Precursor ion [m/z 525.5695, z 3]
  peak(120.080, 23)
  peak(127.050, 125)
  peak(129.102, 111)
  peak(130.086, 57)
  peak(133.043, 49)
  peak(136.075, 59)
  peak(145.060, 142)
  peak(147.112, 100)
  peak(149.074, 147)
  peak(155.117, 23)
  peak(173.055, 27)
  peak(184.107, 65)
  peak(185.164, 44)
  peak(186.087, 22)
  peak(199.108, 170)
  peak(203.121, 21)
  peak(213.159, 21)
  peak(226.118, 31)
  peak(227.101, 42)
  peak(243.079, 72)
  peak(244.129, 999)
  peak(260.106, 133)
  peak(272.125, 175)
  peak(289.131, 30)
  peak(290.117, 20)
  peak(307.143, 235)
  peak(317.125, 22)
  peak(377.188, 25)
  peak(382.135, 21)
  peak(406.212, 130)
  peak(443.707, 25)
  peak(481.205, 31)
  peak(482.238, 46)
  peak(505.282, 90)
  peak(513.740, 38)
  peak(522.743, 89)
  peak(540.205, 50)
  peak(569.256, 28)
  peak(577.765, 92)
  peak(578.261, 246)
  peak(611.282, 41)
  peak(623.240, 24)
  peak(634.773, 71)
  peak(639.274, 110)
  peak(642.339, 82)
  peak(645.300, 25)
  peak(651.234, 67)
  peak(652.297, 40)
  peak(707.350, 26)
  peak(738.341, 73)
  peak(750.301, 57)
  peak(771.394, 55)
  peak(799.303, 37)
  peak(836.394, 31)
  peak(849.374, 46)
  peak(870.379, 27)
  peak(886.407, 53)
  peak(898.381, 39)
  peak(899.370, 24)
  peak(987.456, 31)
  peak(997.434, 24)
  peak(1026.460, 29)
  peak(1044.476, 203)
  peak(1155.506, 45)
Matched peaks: 147.112 = y1, 307.143 = y2, 406.212 = y3, 505.282 = y4, 642.339 = y5, 886.407 = y7, 443.707 = y7++, 987.456 = y8, 1044.476 = y9, 522.743 = y9++, 652.297 = y11++, 173.055 = b1, 272.125 = b2, 129.102 = y1-H2O, 130.086 = y1-NH3, 289.131 = y2-H2O, 290.117 = y2-NH3, 377.188 = y6-H2O++, 1026.460 = y9-H2O, 513.740 = y9-H2O++, 1155.506 = y10-NH3, 577.765 = y10-H2O++, 578.261 = y10-NH3++, 145.060 = a1, 244.129 = a2, 186.087 = int QG, 260.106 = int MQ, 317.125 = int MQG, 382.135 = int DEH, 481.205 = int DEHV, 133.043 = immonium C(cam)
Best match: [Carbamidomethyl]-DVMQGTDEHVVC[Carbamidomethyl]K
Conf.: 80%
Lower-ranked matches: D[Carbamidomethyl]VMQGTDEHVVC[Carbamidomethyl]K (5%)
These differ only in where the modification sits.
Organism: Homo sapiens | Observed mass: 1573.687 Da

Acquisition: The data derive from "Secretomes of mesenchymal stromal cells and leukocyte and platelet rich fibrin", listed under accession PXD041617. Sampled organism(s): Homo sapiens. Recorded for this sample: material: L-PRF conditioned medium; extract: conditioned medium, 3 kDa ultrafiltration. Peptides were generated by digestion with trypsin. The mass spectrometer used was LTQ Orbitrap Elite, with HCD as the fragmentation method.